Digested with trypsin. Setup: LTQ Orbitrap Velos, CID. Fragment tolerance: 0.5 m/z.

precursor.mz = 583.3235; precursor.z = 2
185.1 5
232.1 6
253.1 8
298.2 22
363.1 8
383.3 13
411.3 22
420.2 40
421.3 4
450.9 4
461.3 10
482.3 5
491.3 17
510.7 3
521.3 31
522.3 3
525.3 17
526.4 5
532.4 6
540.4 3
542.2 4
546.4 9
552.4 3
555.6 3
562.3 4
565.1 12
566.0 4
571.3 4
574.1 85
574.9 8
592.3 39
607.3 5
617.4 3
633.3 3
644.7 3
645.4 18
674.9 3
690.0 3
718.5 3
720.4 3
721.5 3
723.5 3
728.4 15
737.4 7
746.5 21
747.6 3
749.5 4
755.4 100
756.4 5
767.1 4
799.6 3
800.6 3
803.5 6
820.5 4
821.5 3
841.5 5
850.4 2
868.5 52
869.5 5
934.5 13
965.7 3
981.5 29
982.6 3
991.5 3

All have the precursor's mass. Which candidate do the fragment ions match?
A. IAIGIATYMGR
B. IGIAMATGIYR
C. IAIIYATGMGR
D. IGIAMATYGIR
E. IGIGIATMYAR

Candidate C. Matching b and y ions: 11 for A, 3 for B, 19 for C, 3 for D and 4 for E.

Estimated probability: 99%
Fragment ions:
| m/z | ion |
|---|---|
| 185.1 | b2 |
| 232.1 | y2 |
| 298.2 | b3 |
| 363.1 | y3 |
| 383.3 | a4 |
| 411.3 | b4 |
| 420.2 | y4 |
| 421.3 | y4 iso1 |
| 491.3 | y9^2 |
| 521.3 | y5 |
| 522.3 | y5 iso1 |
| 546.4 | a5 |
| 574.1 | precursor-H2O^2 |
| 592.3 | y6 |
| 617.4 | a6 |
| 645.4 | b6 |
| 728.4 | b7-H2O |
| 737.4 | y7-H2O |
| 746.5 | b7 |
| 747.6 | b7 iso1 |
| 755.4 | y7 |
| 756.4 | y7 iso1 |
| 803.5 | b8 |
| 850.4 | y8-H2O |
| 868.5 | y8 |
| 869.5 | y8 iso1 |
| 934.5 | b9 |
| 981.5 | y9 |
| 982.6 | y9 iso1 |
| 991.5 | b10 |